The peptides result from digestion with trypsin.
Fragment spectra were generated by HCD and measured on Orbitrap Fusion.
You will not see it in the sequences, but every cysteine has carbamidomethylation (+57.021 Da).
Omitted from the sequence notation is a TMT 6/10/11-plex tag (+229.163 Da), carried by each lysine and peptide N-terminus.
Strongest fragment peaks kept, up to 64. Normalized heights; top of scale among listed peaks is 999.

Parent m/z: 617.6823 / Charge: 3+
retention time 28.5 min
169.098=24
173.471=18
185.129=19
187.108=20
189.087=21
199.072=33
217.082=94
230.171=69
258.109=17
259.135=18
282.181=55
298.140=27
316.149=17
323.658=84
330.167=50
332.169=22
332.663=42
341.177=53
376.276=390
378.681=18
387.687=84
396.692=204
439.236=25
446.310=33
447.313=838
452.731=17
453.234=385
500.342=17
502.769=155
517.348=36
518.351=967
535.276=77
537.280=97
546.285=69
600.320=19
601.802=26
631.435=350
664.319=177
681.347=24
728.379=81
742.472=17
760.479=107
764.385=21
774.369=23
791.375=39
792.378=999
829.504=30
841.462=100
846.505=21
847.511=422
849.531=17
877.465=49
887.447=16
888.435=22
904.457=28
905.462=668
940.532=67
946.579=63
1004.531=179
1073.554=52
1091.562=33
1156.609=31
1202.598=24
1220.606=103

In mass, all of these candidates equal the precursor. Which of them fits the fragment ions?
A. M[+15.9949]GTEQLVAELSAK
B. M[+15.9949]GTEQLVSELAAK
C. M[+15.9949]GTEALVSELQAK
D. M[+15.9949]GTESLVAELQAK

Answer B: M[+15.9949]GTEQLVSELAAK. b and y ion matches: 9 for A, 14 for B, 4 for C and 4 for D.

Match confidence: almost certain, 99%
Fragment ions: 792.38 is b5, 518.35 is y3, 447.31 is y2, 905.46 is b6, 847.51 is y6, 376.28 is y1, 631.44 is y4, 1004.53 is b7, 664.32 is b4, 760.48 is y5, 1220.61 is b9, 841.46 is b6-CH4SO, 217.08 is int SE, 728.38 is b5-CH4SO, 535.28 is b3, 230.17 is whole tag, 940.53 is b7-CH4SO, 946.58 is y7, 1073.55 is b8-H2O, 330.17 is int SEL, 877.47 is a6, 199.07 is int SE-H2O, 1091.56 is b8, 1156.61 is b9-CH4SO, 829.50 is y6-H2O, 298.14 is int VSE-H2O, 1202.60 is b9-H2O, 169.10 is int VS-H2O, 774.37 is b5-H2O, 888.44 is b6-NH3, 764.39 is a5, 189.09 is int SE-CO, 187.11 is int VS, 600.32 is b4-CH4SO, 185.13 is int LA, 500.34 is y3-H2O, 258.11 is int EQ, 316.15 is int VSE, 742.47 is y5-H2O, 887.45 is b6-H2O